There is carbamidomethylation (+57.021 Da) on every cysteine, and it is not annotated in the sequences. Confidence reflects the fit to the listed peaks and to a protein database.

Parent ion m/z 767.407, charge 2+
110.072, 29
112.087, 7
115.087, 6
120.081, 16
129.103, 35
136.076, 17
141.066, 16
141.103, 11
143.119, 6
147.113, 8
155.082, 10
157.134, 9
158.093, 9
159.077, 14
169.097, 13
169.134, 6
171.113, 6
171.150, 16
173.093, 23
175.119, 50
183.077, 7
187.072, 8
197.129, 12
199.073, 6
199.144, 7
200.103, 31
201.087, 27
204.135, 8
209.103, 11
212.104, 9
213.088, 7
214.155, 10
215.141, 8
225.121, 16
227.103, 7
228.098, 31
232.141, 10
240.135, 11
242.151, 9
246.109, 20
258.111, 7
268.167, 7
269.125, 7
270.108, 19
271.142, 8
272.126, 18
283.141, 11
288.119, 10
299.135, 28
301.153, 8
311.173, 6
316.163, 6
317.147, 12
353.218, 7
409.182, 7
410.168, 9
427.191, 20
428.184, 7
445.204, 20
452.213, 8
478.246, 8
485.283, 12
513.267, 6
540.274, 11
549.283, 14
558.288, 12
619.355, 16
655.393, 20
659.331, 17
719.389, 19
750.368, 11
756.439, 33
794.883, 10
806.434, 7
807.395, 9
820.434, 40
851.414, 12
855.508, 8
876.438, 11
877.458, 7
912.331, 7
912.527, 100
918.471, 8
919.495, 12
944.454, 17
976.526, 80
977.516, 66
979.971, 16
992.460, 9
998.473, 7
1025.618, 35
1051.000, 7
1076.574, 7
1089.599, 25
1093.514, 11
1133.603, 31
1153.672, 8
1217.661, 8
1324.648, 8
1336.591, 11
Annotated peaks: [(175.119, "y1 +R"), (232.141, "y2 +G"), (478.246, "y4 +VM[+15.9949]"), (549.283, "y5 +A"), (719.389, "y7 +GL"), (820.434, "y8 +T"), (976.526, "y10 +GV"), (1089.599, "y11 +I"), (1217.661, "y12 +Q"), (246.109, "b3 +SGT"), (317.147, "b4 +A"), (445.204, "b5 +Q"), (558.288, "b6 +I"), (158.093, "y1-17"), (485.283, "y5-64"), (655.393, "y7-64"), (756.439, "y8-64"), (855.508, "y9-64"), (912.527, "y10-64"), (1025.618, "y11-64"), (1153.672, "y12-64"), (228.098, "b3-18"), (299.135, "b4-18"), (427.191, "b5-18"), (428.184, "b5-17"), (540.274, "b6-18"), (242.151, "int(GLA)"), (283.141, "int(TAQ-18)"), (301.153, "int(TAQ)"), (112.087, "imm. R-17")]
Proposed peptides:
  SGTAQIGVTGLAVM[+15.9949]GR, probability 0.99
Molecular formula: C63H112N20O22S
Monoisotopic mass: 1532.7981 Da
Bond coverage: 10 of 15
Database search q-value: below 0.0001
Organism: Streptomyces peucetius
Measured neutral mass: 1532.799 Da

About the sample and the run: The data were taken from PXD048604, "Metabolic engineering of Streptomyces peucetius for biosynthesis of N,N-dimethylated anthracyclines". The analysed material came from Streptomyces peucetius subsp. caesius. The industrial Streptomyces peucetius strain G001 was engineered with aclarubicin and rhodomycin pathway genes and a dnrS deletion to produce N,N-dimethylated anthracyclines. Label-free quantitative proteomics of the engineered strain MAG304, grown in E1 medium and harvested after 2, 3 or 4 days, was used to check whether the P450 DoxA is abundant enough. The proteins were cleaved with trypsin. Instrument and fragmentation method: Q Exactive HF, HCD.